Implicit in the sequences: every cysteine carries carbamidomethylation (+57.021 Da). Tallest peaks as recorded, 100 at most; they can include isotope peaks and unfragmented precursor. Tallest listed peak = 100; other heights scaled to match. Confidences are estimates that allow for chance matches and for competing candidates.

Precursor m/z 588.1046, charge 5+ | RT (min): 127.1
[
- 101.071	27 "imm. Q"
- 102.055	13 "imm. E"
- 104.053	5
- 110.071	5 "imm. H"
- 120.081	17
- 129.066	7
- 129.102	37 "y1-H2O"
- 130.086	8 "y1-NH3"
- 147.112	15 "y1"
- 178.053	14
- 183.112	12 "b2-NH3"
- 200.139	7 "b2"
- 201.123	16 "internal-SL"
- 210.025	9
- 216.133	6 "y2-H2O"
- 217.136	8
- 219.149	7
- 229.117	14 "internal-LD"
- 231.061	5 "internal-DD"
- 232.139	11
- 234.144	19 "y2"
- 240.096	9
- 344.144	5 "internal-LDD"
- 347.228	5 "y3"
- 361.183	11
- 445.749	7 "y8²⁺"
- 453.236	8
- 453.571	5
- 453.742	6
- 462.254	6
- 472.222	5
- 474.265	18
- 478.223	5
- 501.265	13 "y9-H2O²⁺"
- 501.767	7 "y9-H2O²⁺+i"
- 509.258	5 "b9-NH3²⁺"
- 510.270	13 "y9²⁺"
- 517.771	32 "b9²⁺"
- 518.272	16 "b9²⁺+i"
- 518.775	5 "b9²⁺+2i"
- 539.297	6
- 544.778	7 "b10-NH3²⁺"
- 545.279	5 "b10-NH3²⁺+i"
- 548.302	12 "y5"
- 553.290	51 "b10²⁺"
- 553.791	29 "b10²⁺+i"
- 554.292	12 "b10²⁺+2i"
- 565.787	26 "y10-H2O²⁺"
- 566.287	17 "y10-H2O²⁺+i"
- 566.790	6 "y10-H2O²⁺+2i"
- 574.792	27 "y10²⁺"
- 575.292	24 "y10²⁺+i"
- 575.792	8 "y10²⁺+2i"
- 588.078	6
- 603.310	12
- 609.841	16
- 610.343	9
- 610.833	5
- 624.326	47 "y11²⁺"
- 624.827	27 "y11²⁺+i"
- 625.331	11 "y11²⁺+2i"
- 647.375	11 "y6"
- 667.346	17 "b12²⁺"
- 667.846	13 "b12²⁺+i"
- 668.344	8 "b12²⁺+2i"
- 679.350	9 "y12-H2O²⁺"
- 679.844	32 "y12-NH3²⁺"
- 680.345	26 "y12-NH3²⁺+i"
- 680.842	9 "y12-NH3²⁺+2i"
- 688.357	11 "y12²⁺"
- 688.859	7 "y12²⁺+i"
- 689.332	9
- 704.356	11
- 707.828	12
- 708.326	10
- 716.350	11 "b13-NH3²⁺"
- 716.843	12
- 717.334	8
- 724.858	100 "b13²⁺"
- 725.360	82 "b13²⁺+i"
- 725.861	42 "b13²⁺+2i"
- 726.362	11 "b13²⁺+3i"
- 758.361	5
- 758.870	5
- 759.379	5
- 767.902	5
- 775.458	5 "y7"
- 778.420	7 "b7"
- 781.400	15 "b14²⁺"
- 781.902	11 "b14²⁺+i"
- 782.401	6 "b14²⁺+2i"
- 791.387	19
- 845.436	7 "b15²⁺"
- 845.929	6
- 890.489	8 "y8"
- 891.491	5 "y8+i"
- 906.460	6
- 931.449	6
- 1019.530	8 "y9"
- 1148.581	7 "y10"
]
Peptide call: KALQEAHQQALDDLQVEEDKVNSLSK
Confidence in the match: almost certain
PTMs: none; Calculated mass: 2935.4887 Da; Precursor mass error: -0.7 ppm; Source protein: Myosin-6 (MYH6, P13533); Protein positions: 999-1024; Observed mass: 2935.487 Da

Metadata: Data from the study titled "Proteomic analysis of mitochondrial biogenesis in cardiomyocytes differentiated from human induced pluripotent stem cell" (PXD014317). Species in the dataset: Homo sapiens and Mus musculus. The proteins had been digested by trypsin. The mass spectrometer used for acquisition was Q Exactive.